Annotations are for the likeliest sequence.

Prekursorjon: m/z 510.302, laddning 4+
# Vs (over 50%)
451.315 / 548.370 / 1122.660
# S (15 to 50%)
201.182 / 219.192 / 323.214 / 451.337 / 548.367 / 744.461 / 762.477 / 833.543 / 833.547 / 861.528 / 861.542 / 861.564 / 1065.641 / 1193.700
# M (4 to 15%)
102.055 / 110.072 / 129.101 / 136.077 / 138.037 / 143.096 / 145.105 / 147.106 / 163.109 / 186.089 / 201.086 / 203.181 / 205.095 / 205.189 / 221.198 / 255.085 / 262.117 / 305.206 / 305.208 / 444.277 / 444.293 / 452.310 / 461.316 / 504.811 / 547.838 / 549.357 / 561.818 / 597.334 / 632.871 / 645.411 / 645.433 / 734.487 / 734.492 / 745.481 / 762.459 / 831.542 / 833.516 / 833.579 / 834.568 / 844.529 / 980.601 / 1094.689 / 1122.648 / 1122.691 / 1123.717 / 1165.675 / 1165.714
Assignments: y1 = 451.315 | y2 = 548.370 | y3 = 645.433 | y3²⁺ = 323.214 | b1 = 461.316 | b4 = 762.477 | b5 = 861.542 | b6²⁺ = 504.811 | b7 = 1065.641 | b8 = 1122.660 | b9 = 1193.700 | b10²⁺ = 632.871 | b4-H2O = 744.461 | b5-NH3 = 844.529 | a4 = 734.487 | a5 = 833.547 | internal-GGA = 186.089 | internal-AE = 201.086 | internal-FGG = 262.117 | imm(E) = 102.055
Putative peptide: [iTRAQ8plex]-RLTSVFGGAAEPPK[iTRAQ8plex] 99%
PTMs: an iTRAQ 8-plex tag on the N-terminus and an iTRAQ 8-plex tag on K14
Share of listed intensity explained: 53%
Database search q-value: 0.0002
Source protein: Phosphoribulokinase (Ahy_Scaffold1g107368, A0A444WVJ5)
Observed mass: 2037.179 Da

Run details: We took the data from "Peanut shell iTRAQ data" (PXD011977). Sample species: Arachis hypogaea. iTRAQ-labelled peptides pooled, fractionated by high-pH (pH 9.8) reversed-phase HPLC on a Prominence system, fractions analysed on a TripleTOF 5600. Digestion enzyme: trypsin. Spectra were acquired on TripleTOF 5600.